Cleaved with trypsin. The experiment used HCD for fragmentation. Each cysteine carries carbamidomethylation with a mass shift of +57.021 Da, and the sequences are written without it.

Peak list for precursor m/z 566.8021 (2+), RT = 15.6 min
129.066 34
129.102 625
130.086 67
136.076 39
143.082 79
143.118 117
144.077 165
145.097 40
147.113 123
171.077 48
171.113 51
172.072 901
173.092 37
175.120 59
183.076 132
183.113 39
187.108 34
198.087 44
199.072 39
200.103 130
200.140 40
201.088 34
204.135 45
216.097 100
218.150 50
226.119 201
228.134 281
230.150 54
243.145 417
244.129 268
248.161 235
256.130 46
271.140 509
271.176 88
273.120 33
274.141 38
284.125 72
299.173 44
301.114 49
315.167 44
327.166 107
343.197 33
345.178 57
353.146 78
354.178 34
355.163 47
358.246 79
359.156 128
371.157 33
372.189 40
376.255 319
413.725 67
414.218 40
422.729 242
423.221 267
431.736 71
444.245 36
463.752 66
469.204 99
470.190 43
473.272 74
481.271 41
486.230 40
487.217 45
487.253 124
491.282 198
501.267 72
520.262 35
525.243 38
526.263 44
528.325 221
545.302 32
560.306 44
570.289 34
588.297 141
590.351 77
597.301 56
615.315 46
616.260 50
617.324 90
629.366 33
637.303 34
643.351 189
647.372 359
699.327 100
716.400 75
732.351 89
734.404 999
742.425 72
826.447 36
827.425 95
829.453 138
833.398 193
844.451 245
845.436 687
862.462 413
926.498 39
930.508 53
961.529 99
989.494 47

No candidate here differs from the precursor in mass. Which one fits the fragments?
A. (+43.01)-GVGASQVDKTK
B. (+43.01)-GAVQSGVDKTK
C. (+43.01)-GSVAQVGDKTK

Choice B ((+43.01)-GAVQSGVDKTK). Matches among the b and y ions: 6 for A, 14 for B and 7 for C.

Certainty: very high, 99%
Peaks accounted for: y1-H2O = 129.102, y1-NH3 = 130.086, internal AV-CO = 143.118, a2 = 144.077, y1 = 147.113, internal AV = 171.113, b2 = 172.072, internal QS-H2O = 198.087, internal VQ-CO = 200.140, internal QS = 216.097, internal VQ = 228.134, y2-H2O = 230.150, a3 = 243.145, internal DK = 244.129, y2 = 248.161, b3 = 271.140, internal QSG = 273.120, internal AVQ = 299.173, internal VQS = 315.167, internal DKT-H2O = 327.166, internal VDK = 343.197, internal DKT = 345.178, y3-H2O = 358.246, internal SGVD = 359.156, internal VQSG = 372.189, y3 = 376.255, y8-H2O²⁺ = 422.729, y8-NH3²⁺ = 423.221, y8²⁺ = 431.736, internal VDKT = 444.245, b5-NH3 = 469.204, y4-H2O = 473.272, y9²⁺ = 481.271, b5 = 486.230, y4 = 491.282, b6-H2O = 525.243, y5 = 590.351, y6-H2O = 629.366, y6 = 647.372, y7-H2O = 716.400, y7 = 734.404, y8-H2O = 844.451, y8-NH3 = 845.436, y8 = 862.462, y9 = 961.529